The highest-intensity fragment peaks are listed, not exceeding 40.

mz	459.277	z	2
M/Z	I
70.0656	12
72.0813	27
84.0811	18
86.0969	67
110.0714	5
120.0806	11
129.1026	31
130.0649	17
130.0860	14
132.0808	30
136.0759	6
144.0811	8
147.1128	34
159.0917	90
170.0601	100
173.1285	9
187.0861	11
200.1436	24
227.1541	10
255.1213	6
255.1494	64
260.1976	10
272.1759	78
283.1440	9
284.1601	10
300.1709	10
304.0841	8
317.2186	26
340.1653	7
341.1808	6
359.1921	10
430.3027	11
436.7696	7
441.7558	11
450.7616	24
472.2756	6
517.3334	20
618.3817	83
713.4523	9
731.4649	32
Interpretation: WLTSIGLK (99%)
Modifications: none | Monoisotopic mass: 916.5382 Da | Cleavages seen: 7 of 7 | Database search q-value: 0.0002 | Observed mass: 916.539 Da
What each peak is: 159.0917 -> W immonium, 618.3817 -> y6, 272.1759 -> a2, 86.0969 -> L/I immonium, 147.1128 -> y1, 731.4649 -> y7, 129.1026 -> y1-H2O, 317.2186 -> y3, 450.7616 -> p-NH3++, 517.3334 -> y5, 84.0811 -> K-NH3 immonium, 130.0860 -> y1-NH3, 430.3027 -> y4, 260.1976 -> y2, 300.1709 -> b2, 359.1921 -> int TSIG, 713.4523 -> y7-H2O

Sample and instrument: The sample material stems from Maribacter sp. MAR_2009_72. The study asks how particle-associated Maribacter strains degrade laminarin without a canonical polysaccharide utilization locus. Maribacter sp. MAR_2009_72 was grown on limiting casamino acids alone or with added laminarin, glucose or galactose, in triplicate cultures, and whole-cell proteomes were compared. Digested with trypsin. Instrument and fragmentation method: Q Exactive HF, HCD.